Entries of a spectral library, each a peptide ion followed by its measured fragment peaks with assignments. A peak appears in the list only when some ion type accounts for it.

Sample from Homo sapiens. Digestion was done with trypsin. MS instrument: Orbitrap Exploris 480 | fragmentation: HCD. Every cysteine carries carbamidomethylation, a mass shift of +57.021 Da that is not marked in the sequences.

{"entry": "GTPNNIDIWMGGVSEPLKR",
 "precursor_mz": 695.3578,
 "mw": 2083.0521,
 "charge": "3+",
 "peak_mz": [131.08, 159.08, 159.09, 175.12, 326.15, 471.77, 513.35, 537.29, 630.33, 630.84, 642.67, 667.34, 729.43, 744.39, 807.40, 885.51, 914.97, 942.54, 963.50, 1073.58, 1259.66],
 "abundance": [19, 23, 73, 28, 22, 27, 26, 32, 21, 24, 87, 37, 79, 36, 24, 18, 32, 100, 42, 52, 20],
 "assignment": ["a2", "b2", "imm. W", "y1", "internal PNN", "y9++", "y4", "y10++", "y11++", "y11++ 13C", "y17+++", "internal PNNIDI", "y6", "y13++", "b8-H2O", "y8", "y16++", "y9", "y17++", "y10", "y11"]}
How sure: 99%